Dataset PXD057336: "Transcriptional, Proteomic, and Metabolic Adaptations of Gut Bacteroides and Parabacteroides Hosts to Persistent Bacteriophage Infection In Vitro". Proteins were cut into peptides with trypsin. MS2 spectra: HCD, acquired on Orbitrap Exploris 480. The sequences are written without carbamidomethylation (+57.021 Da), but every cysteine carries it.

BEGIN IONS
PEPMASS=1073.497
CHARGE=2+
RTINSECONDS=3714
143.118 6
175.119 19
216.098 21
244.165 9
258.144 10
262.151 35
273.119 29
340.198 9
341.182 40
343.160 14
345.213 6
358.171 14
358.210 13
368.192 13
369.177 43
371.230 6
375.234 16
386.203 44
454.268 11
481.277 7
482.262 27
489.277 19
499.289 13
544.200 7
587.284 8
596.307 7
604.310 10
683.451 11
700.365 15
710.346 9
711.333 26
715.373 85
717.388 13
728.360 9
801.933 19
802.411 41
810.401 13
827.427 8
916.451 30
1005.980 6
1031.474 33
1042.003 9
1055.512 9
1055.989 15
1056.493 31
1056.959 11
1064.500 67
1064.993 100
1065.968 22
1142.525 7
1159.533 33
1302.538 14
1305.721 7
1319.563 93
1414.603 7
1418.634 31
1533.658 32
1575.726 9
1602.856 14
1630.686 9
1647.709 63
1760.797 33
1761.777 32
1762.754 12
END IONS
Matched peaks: 1319.563 y11, 715.373 y6, 1647.709 y14, 386.203 b4, 369.177 b4-NH3, 802.411 y7, 262.151 y2, 1159.533 y10, 1760.797 y15, 1031.474 y9, 1533.658 y13, 1418.634 y12, 916.451 y8, 273.119 b3, 482.262 b5-NH3, 711.333 b7-NH3, 216.098 b2, 489.277 y4, 175.119 y1, 375.234 y3, 700.365 a7, 343.160 int. IND, 1302.538 y11-NH3, 499.289 b5, 368.192 b4-H2O, 358.210 y3-NH3, 810.401 b8-NH3, 258.144 int. SGI, 728.360 b7, 710.346 b7-H2O, 1630.686 y14-NH3, 827.427 b8, 596.307 b6-NH3, 481.277 b5-H2O, 371.230 int. SGII
Candidate sequences:
1. QSGIINDVCQDNSPENLSR (99%)
Modified residues: only the fixed ones
Chemical formula: C85H140N28O35S
Calculated mass: 2144.9757 Da
Bond coverage: 16 of 18
Residues the ladder does not order: Q1-S2, P14-E15